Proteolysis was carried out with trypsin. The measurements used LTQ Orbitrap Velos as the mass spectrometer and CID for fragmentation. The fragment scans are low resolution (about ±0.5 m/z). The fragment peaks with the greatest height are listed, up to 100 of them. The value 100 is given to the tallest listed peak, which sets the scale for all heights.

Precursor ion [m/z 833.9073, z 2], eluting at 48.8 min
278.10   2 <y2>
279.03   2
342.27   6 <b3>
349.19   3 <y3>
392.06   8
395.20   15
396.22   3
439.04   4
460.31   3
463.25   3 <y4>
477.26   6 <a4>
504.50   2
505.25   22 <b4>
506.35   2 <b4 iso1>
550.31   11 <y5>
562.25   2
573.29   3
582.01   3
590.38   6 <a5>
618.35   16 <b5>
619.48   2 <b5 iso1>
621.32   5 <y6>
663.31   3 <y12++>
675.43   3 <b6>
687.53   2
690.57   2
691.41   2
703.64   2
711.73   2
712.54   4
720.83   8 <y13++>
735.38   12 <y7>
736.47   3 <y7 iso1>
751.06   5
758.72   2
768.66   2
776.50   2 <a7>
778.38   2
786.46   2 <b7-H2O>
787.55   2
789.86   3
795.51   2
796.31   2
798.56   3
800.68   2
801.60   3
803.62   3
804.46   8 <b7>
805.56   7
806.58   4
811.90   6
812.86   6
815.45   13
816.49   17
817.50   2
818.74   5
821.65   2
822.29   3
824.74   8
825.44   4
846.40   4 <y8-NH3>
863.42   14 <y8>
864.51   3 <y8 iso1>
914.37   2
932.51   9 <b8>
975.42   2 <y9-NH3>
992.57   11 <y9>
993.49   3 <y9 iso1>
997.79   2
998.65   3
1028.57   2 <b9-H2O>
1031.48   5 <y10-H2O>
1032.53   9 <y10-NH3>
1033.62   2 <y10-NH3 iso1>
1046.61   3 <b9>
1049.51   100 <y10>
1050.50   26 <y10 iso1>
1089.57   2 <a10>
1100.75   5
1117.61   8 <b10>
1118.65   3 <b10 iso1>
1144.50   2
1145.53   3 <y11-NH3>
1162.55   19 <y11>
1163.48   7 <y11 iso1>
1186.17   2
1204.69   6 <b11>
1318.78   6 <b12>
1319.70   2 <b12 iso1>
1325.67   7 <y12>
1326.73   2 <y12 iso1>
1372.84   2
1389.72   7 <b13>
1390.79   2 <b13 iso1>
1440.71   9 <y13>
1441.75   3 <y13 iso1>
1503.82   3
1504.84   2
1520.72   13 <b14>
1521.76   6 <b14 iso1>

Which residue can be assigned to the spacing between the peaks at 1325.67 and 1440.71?
Spacing 115.04 -> aspartate (D), residue mass 115.03.

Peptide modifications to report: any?
None.

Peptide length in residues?
The peptide is 15 residues long.

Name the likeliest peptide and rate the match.
LIDYIGEQNASNAMK (99%)

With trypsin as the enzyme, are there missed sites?
None were missed.

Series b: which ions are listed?
b3, b4, b5, b6, b7, b8, b9, b10, b11, b12, b13 and b14.